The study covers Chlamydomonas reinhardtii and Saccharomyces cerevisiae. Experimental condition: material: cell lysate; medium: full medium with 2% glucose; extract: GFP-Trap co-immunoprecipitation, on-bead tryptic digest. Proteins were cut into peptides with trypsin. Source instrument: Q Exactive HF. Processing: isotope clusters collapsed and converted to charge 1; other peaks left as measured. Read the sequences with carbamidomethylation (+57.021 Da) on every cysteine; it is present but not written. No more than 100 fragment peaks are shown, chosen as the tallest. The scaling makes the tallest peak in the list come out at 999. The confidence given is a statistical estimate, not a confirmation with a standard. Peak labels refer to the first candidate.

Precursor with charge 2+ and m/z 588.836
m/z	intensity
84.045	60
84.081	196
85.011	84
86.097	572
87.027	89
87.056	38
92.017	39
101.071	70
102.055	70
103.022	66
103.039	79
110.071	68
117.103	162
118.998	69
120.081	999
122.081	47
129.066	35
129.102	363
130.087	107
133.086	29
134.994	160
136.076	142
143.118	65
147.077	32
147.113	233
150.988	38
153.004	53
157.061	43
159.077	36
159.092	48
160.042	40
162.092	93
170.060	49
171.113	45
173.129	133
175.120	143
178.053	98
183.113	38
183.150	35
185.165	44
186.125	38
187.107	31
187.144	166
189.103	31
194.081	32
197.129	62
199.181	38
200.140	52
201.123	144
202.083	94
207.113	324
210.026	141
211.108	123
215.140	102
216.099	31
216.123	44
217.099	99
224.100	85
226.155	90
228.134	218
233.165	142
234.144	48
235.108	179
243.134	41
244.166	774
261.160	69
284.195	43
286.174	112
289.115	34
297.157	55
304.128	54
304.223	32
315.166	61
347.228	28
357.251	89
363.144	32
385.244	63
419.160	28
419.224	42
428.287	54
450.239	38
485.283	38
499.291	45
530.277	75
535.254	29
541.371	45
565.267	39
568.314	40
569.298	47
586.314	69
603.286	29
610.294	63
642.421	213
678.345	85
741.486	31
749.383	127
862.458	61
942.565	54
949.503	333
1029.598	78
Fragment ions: 120.081 is imm F, 244.166 is y2, 86.097 is imm L/I, 129.102 is y1-18, 207.113 is a2, 147.113 is y1, 642.421 is y6, 84.081 is imm K-17, 235.108 is b2, 749.383 is b7, 286.174 is internal TIA, 130.087 is y1-17, 217.099 is b2-18, 226.155 is y2-18, 357.251 is y3, 1029.598 is y10, 385.244 is internal VTIA, 315.166 is internal NVT, 297.157 is internal NVT-18, 428.287 is y4, 304.128 is b3-18, 942.565 is y9, 541.371 is y5, 87.056 is imm N, 289.115 is internal SSN, 741.486 is y7, 535.254 is b5, 419.160 is b4-17
Matches: {"FSSNVTIAIPK": "99%"}
Calculated monoisotopic mass: 1175.6550 Da
Matched intensity: 50%
Bonds covered: 9 of 10
Taxon: Saccharomyces cerevisiae
Measured neutral mass: 1175.657 Da
Residues whose order the peaks leave open: S3-N4